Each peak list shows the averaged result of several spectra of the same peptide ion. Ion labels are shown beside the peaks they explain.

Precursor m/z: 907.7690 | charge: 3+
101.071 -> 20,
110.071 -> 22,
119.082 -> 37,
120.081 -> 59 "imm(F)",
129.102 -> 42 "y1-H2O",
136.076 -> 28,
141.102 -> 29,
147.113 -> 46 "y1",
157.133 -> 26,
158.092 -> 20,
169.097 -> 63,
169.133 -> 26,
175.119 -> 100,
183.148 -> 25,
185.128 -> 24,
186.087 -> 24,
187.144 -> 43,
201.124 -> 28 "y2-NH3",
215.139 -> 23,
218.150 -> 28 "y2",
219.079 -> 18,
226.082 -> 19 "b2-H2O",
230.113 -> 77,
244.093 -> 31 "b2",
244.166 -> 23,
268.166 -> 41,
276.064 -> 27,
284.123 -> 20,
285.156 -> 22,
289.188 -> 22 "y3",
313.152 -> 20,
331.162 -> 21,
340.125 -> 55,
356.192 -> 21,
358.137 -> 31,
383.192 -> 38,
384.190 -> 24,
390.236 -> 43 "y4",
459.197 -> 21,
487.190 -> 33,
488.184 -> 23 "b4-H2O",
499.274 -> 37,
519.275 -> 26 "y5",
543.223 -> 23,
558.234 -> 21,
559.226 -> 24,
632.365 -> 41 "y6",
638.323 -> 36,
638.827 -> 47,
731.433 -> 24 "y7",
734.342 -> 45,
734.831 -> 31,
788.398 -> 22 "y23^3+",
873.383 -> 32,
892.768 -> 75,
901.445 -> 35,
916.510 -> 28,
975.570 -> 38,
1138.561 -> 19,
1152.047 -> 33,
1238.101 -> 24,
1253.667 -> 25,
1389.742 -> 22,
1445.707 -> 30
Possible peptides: {"ENN(+0.98)FALPAVN(+0.98)C(+57.02)VGTDSIN(+0.98)AVLETAAK": "moderate, 75%", "EN(+0.98)N(+0.98)FALPAVN(+0.98)C(+57.02)VGTDSINAVLETAAK": "very weak, 10%", "EN(+0.98)NFALPAVN(+0.98)C(+57.02)VGTDSIN(+0.98)AVLETAAK": "very weak, 5%"}
Source protein: Fructose-bisphosphate aldolase class 2 (fbaA, P0AB71); Location: 27-52; Taxon: Escherichia coli

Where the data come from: The analysed material came from Escherichia coli. Fragmentation | HCD.